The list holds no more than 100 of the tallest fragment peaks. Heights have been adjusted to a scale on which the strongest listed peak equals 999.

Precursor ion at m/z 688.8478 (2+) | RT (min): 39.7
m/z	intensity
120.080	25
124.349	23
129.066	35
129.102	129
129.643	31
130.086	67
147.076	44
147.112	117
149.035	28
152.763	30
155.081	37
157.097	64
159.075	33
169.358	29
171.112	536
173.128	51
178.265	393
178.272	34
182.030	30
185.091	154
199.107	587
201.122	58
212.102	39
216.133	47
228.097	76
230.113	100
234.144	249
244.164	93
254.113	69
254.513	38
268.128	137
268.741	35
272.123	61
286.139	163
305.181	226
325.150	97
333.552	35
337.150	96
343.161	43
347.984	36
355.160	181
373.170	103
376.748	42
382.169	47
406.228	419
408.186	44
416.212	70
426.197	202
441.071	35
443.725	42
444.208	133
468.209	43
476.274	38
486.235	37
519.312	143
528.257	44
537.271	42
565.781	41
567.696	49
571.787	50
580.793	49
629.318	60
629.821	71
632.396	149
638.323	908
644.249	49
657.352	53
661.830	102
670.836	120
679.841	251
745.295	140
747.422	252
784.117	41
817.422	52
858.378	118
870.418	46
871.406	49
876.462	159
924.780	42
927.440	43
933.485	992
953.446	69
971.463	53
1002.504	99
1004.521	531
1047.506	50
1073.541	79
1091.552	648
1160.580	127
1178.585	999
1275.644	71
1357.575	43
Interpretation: TPSSAGEDLLTASK
Probability: 99%
Lower-ranked matches: none
Modifications: none
Monoisotopic mass: 1375.6831 Da
Error: -1.5 ppm
Bonds covered: 13 of 13
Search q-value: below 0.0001
Protein match: Microtubule-associated protein (MAP2, A0A8I5R684)
Neutral mass: 1375.681 Da
Stretches of unproven order: none
Interpreted peaks: 129.07 internal AG, 129.10 y_1-H2O, 130.09 y_1-NH3, 147.11 y_1, 157.10 internal PS-CO, 159.08 internal SA, 171.11 a_2, 185.09 internal PS, 199.11 b_2, 216.13 y_2-H2O, 234.14 y_2, 254.11 internal PSS-H2O, 268.13 b_3-H2O, 272.12 internal PSS, 286.14 b_3, 305.18 y_3, 343.16 internal PSSA, 355.16 b_4-H2O, 373.17 b_4, 406.23 y_4, 416.21 a_5, 426.20 b_5-H2O, 444.21 b_5, 519.31 y_5, 537.27 y_11-H2O²⁺, 580.79 y_12-H2O²⁺, 629.32 y_13-H2O²⁺, 629.82 y_13-H2O²⁺ M+1, 632.40 y_6, 638.32 y_13²⁺, 679.84 precursor-H2O²⁺, 745.30 b_8, 747.42 y_7, 858.38 b_9, 876.46 y_8, 933.49 y_9, 953.45 b_10-H2O, 971.46 b_10, 1004.52 y_10, 1073.54 y_11-H2O, 1091.55 y_11, 1160.58 y_12-H2O, 1178.59 y_12, 1275.64 y_13

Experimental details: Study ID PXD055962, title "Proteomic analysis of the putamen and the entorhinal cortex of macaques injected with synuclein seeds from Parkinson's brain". Baboons were injected in the striatum with small or large alpha-synuclein proteopathic seeds purified from Parkinson's disease brains to study prion-like spreading in primates. Proteomics of the putamen (local) and entorhinal cortex (distant) was performed to assess temporal and spatial responses to seed injection. Sample details: organism: Papio (baboon). The peptides result from digestion with trypsin. Spectra from Orbitrap Fusion Lumos, fragmentation method HCD.